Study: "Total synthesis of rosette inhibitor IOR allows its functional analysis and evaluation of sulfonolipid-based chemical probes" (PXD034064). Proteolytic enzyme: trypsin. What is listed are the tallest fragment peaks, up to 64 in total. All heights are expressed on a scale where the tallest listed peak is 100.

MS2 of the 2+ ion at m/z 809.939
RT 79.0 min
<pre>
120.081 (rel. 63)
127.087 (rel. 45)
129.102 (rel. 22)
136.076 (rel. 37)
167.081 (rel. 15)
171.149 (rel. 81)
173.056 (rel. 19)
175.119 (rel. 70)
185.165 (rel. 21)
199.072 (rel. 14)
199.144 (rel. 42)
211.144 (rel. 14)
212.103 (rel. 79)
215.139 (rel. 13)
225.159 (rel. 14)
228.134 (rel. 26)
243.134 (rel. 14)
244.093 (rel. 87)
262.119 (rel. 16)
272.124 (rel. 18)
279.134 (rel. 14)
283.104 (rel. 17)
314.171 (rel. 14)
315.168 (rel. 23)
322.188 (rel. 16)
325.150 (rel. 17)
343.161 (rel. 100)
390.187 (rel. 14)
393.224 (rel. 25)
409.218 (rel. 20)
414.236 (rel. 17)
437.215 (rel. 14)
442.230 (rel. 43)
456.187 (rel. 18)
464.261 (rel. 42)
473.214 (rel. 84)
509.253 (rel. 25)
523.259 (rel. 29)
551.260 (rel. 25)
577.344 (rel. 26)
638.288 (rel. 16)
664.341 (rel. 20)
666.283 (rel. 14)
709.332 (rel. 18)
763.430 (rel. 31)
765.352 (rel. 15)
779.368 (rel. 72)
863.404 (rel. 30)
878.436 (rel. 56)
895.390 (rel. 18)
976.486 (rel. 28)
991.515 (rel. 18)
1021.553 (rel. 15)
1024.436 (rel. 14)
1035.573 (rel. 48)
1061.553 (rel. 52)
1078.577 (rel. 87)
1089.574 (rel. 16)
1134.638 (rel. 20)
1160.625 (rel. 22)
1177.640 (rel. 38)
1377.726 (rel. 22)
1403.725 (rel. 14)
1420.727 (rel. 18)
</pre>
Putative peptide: VVDGAVGSK(carb)WLAAFR, 90%
PTMs: carbamylation on K9 | Molecular formula: C74H115N21O20 | Monoisotopic mass: 1617.8627 Da | Intensity explained: 48% | Cleavages seen: 11 of 14 | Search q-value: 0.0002 | Protein: Acetyltransferase component of pyruvate dehydrogenase complex (PTSG_05890, F2UD31) | Taxon: Salpingoeca rosetta | Neutral mass: 1617.863 Da | Order not fixed by the main ion series: G4-A5, S8-K9
Peak assignments: 343.161 (internal-VDGA) | 1078.577 (y9) | 244.093 (internal-DGA) | 171.149 (a2) | 175.119 (y1) | 120.081 (imm F) | 1061.553 (y9-17) | 442.230 (b5) | 199.144 (b2) | 464.261 (y4) | 1177.640 (y10) | 763.430 (y6) | 577.344 (y5) | 228.134 (internal-GAV) | 393.224 (y3) | 315.168 (internal-AVGS) | 1160.625 (y10-17) | 1420.727 (y13) | 272.124 (internal-VDG) | 414.236 (a5) | 322.188 (y2) | 1021.553 (y8) | 314.171 (b3)